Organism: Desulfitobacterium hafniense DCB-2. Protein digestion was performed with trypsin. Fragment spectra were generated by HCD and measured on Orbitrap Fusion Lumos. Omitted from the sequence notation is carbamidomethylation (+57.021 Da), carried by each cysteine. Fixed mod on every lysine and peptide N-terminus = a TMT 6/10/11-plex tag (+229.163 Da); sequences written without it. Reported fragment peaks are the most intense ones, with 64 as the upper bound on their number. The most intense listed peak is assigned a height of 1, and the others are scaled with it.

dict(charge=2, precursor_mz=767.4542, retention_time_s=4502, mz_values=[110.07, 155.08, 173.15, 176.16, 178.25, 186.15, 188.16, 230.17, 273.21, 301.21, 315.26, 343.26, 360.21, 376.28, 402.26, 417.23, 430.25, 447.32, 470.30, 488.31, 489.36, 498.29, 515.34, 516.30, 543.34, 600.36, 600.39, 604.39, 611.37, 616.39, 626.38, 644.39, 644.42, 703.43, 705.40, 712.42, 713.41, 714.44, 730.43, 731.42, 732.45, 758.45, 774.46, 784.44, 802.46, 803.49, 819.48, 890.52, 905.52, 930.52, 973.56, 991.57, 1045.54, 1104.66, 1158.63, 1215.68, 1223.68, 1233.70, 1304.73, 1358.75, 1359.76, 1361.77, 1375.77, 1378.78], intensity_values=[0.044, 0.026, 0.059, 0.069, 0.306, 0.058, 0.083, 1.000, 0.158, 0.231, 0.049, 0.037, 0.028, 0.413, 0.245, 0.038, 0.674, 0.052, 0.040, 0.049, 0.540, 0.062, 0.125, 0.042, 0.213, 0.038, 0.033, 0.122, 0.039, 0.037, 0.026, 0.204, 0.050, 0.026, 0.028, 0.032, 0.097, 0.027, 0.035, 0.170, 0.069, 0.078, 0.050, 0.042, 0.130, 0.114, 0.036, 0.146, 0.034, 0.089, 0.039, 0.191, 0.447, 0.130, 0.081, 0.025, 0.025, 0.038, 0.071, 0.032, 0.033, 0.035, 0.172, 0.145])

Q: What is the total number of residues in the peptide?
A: The peptide is 10 residues long.

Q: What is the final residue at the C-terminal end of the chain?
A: Lysine, written K.

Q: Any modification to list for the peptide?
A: No.

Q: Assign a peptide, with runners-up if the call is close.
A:
#1 AEITSAQDLK: firm

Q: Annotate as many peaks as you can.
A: cleaved tag = 230.17; b2 = 430.25; y2 = 489.36; b8 = 1045.54; y1 = 376.28; a2 = 402.26; b1 = 301.21; b3 = 543.34; b4 = 644.39; y7 = 991.57; b5 = 731.42; a1 = 273.21; y6 = 890.52; b6 = 802.46; y8 = 1104.66; a3 = 515.34; y3 = 604.39; y5 = 803.49; b5-H2O = 713.41; b7 = 930.52; b9 = 1158.63; precursor-H2O++ = 758.45; y4 = 732.45; a6 = 774.46; b6-H2O = 784.44; y7-H2O = 973.56; y9 = 1233.70; a4 = 616.39; y4-H2O = 714.44; b4-H2O = 626.38; a5 = 703.43; y9-H2O = 1215.68